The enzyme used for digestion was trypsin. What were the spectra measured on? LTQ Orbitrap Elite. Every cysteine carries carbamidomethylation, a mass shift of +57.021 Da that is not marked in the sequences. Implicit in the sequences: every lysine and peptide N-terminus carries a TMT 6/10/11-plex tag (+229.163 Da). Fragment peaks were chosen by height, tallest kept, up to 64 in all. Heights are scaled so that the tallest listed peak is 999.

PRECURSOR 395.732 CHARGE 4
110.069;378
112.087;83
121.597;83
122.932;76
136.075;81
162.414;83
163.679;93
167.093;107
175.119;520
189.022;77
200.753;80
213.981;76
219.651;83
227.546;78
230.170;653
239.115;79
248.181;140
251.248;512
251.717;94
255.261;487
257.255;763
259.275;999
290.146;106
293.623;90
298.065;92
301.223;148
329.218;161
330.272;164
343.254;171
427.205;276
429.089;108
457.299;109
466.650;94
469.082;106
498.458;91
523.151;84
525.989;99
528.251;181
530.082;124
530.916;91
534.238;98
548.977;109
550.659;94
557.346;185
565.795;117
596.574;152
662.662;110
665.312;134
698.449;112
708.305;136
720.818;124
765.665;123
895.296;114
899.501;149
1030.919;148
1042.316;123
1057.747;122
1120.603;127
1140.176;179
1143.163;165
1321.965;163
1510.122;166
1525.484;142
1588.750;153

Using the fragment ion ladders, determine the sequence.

For precursor m/z 395.732 and charge 4+: neutral mass 1578.899 Da.

Take water plus a proton (19.018) as the start and read the y series from the C-terminus:
y1 175.119: +156.101 = R
y2 290.146: +115.027 = D
y3 427.205: +137.059 = H
y4 528.251: +101.046 = T
y5 665.312: +137.061 = H
MH+ minus the last y ion: 914.59 = a gap of unknown composition

b series read N-terminus first; origin at a proton (1.007):
b1 343.254: +342.247 = L/I with the terminal +229.16
b2 457.299: +114.045 = N

From b 457.299, y 665.312 and the neutral mass: 458.30 = a gap that fits K(+229.16) + T (order open)

Combined: LN[458.30 Da]HTHDR. These steps give only the mass of each gap. Mass does not tell L from I, so L stands for either.

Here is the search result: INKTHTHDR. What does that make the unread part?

458.30 Da is K(+229.16)T, whose residues add up to 458.306.
The whole peptide comes to 1578.900 Da, against 1578.899 measured.

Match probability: 99%
Fragment assignments: 110.069 = imm. H, 112.087 = imm. R-NH3, 175.119 = y1, 230.170 = whole tag, 290.146 = y2, 343.254 = b1, 427.205 = y3, 457.299 = b2, 528.251 = y4, 665.312 = y5